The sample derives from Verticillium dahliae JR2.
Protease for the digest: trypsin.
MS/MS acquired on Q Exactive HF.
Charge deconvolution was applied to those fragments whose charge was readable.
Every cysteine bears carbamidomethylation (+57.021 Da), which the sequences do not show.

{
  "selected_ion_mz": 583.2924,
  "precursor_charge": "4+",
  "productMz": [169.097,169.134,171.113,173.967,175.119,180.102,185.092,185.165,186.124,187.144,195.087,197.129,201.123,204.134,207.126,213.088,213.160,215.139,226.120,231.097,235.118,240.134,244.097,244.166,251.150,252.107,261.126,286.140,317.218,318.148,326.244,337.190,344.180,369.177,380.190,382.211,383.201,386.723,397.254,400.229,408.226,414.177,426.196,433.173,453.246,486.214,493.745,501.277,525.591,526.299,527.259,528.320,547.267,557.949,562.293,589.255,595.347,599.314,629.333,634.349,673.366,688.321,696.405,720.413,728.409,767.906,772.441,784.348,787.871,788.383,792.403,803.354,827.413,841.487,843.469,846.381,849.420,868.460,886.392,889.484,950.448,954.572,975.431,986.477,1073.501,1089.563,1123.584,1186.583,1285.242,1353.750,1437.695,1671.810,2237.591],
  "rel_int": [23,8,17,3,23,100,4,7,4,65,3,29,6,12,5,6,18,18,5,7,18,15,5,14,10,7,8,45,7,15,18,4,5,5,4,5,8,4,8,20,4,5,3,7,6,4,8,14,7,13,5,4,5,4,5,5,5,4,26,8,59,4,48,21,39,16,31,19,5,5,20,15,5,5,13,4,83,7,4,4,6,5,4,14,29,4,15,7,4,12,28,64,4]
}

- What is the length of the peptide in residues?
  A total of 21 residues.

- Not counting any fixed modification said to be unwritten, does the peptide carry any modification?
  Yes. Present: oxidation on M2.

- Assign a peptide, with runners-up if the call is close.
  LM[Oxidation]GLDLPHGGHLSHGYQTPQR (almost certain)

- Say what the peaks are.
  y7 = 849.420 | y15 = 1671.810 | GLD internal = 286.140 | b2-64 = 197.129 | y9 = 1073.501 | y13 = 1437.695 | y5 = 629.333 | y1 = 175.119 | y3 = 400.229 | y6 = 792.403 | b3 = 318.148 | y4 = 501.277 | y8 = 986.477 | y8^2 = 493.745 | y3-17 = 383.201 | b2 = 261.126 | HGG internal = 252.107 | y14^3 = 525.591 | M[Oxidation]GLD internal = 433.173 | y10 = 1186.583 | y17^2 = 950.448 | y14^2 = 787.871 | b6-64 = 595.347 | y15-18^2 = 827.413 | y15^3 = 557.949

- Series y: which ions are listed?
  y1, y3, y4, y5, y6, y7, y8, y9, y10, y13, y14, y15 and y17.

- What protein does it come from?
  Serine hydroxymethyltransferase (BJF96_g4155, A0A2J8F664), residues 134 to 154.